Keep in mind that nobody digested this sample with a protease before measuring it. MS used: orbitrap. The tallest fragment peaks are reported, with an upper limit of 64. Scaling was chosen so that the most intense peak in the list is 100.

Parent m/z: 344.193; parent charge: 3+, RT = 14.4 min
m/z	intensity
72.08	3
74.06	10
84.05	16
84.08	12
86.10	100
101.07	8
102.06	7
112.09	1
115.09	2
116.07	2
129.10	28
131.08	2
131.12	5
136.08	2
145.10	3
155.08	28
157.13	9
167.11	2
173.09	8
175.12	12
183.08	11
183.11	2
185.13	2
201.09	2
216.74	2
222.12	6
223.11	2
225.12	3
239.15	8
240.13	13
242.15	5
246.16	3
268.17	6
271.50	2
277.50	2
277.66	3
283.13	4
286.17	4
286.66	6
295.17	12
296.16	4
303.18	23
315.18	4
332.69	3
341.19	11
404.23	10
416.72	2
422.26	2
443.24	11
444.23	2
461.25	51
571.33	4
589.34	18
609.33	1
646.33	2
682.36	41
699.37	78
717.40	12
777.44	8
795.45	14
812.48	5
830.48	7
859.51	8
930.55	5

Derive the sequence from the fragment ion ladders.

The precursor appears at m/z 344.193 with charge 3+; its neutral mass is 1029.557 Da.

The y series goes from the C-terminus, and its starting value is water plus a proton (19.018):
y1 175.12: +156.10 = R
y2 246.16: +71.04 = A
y3 303.18: +57.02 = G
y4 404.23: +101.05 = T
y5 461.25: +57.02 = G
y6 589.34: +128.09 = K
y7 717.40: +128.06 = Q
y8 830.48: +113.08 = L/I
Subtract the last y ion from the whole peptide (MH+): 200.08 = tentatively A + E, order unknown

Putting the steps together: <gap 200.08>LQKGTGAR. This is not a full sequence. I and L are not distinguished.

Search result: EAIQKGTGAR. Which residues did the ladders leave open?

200.08 = EA (calculated 200.080)
Its calculated mass is 1029.557 Da, and the precursor gives 1029.557.

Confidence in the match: very high
Fragment ions: immonium L/I 86.10, y(5) 461.25, y(3) 303.18, y(6) 589.34, immonium E-H2O 84.05, y(1) 175.12, immonium K-NH3 84.08, y(7) 717.40, y(6)++ 295.17, y(5)-H2O 443.24, b(2)-H2O 183.08, y(4) 404.23, immonium T 74.06, internal-AI-CO 157.13, immonium Q 101.07, a(2) 173.09, y(8) 830.48, a(1) 102.06, y(6)-NH3++ 286.66, y(5)-H2O++ 222.12, internal-IQ 242.15, y(8)-H2O 812.48, y(6)-H2O 571.33, b(3)-H2O 296.16, a(3) 286.17, y(2) 246.16, y(8)+++ 277.50, internal-AI 185.13, b(2) 201.09, b(6)-H2O 609.33, immonium R-NH3 112.09